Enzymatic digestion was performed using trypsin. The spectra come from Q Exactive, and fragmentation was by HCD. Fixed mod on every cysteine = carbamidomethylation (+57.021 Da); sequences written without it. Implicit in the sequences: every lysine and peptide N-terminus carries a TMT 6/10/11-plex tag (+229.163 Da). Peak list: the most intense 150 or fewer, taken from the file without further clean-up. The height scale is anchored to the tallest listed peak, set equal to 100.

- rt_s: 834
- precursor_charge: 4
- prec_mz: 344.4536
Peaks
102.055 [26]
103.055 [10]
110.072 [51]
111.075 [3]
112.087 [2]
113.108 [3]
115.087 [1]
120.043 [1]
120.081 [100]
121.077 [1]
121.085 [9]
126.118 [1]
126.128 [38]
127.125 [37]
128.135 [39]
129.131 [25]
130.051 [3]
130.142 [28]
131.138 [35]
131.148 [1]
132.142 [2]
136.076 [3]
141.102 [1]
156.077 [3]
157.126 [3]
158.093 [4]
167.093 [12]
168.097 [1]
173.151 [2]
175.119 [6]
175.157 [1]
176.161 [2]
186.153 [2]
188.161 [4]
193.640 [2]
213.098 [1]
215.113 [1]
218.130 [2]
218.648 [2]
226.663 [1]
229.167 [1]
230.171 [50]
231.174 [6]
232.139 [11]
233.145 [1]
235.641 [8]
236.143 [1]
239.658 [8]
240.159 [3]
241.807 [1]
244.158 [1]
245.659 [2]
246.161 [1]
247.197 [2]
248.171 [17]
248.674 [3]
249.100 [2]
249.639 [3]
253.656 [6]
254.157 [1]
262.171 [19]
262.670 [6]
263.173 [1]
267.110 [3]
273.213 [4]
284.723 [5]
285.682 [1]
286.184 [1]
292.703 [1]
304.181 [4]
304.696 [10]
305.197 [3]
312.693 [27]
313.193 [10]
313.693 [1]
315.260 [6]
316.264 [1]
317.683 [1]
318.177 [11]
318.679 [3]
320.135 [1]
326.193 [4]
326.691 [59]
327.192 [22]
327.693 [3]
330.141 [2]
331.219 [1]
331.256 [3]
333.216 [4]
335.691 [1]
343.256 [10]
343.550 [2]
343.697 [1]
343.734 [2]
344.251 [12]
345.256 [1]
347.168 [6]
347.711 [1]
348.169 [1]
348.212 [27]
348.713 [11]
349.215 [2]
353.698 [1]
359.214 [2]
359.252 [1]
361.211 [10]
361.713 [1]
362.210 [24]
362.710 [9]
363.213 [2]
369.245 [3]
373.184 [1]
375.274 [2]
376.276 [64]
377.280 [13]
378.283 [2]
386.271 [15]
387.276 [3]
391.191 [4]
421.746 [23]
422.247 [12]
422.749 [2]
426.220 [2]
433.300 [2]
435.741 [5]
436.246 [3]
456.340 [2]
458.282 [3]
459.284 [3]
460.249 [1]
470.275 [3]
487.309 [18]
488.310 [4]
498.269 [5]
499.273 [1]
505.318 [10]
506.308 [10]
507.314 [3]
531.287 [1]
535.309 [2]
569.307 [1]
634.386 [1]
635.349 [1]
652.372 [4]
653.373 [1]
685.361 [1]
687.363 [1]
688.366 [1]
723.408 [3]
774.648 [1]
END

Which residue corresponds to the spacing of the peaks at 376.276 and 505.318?
Difference 129.042, in line with glutamate (E) (residue mass 129.043).

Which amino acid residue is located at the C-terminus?
K, that is, lysine.

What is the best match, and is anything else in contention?
RHEAFEK 99%

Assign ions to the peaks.
imm(E) 102.06
imm(H) 110.07
imm(H) M+1 111.08
imm(R-NH3) 112.09
imm(F) 120.08
imm(F) M+1 121.09
tag reporter 126.12
tag reporter 126.13
tag reporter 127.13
tag reporter 128.14
tag reporter 129.13
tag reporter 130.14
tag reporter 131.14
tag reporter 131.15
tag reporter M+1 132.14
b1²⁺ 193.64
b3³⁺ 218.13
intact tag 230.17
intact tag M+1 231.17
b4³⁺ 241.81
y2-H2O²⁺ 244.16
internal-HE-H2O 249.10
b2-NH3²⁺ 253.66
b2-NH3²⁺ M+1 254.16
b2²⁺ 262.17
b2²⁺ M+1 262.67
b2²⁺ M+2 263.17
internal-HE 267.11
b3-H2O²⁺ 317.68
b3-NH3²⁺ 318.18
b3-NH3²⁺ M+1 318.68
b3²⁺ 326.69
b3²⁺ M+1 327.19
b3²⁺ M+2 327.69
b4-NH3²⁺ 353.70
y1-NH3 359.25
b4²⁺ 362.21
b4²⁺ M+1 362.71
b4²⁺ M+2 363.21
y1 376.28
y1 M+1 377.28
y1 M+2 378.28
b1 386.27
b1 M+1 387.28
b5²⁺ 435.74
b5²⁺ M+1 436.25
y2-H2O 487.31
y2-H2O M+1 488.31
y2 505.32
b2-NH3 506.31
b2-NH3 M+1 507.31
y3-H2O 634.39
b3-NH3 635.35
b3 652.37
b3 M+1 653.37
b4 723.41

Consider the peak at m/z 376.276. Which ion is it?
The signal at m/z 376.276 corresponds to y1, namely the last residue (K), charge 1+.

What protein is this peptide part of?
Spectrin beta chain, erythrocytic (SPTB, P11277), residues 2050 to 2056 (other genes whose proteins hold it: 1).

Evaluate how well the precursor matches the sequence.
+2.3 ppm, based on a calculated m/z of 344.4528.

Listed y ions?
y1 and y2.